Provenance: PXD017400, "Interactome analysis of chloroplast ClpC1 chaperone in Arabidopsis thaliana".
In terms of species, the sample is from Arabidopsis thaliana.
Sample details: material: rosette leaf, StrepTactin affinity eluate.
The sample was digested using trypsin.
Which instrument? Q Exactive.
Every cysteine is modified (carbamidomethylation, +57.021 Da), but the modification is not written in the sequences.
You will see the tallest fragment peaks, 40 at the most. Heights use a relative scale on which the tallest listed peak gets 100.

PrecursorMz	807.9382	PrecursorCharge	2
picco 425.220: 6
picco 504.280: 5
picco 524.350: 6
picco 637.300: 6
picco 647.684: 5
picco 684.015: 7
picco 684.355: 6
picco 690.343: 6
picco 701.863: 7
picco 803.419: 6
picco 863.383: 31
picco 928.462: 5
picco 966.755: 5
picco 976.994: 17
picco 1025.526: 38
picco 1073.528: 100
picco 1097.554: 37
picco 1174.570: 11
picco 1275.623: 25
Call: LLLTTPLPEPDSYR
Confidence in the match: 0.90
PTMs: none; Calculated monoisotopic mass: 1613.8665 Da; Mass error: -2.9 ppm; Share of listed intensity explained: 56%; Bonds covered: 6 of 13; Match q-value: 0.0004; Residues whose order the peaks leave open: P6-L7, P8-E9, P10-D11, S12-R14
Explained peaks: y9 = 1073.528, y7 = 863.383, y11 = 1275.623, y10 = 1174.570, y3 = 425.220, y5 = 637.300, b5-H2O = 524.350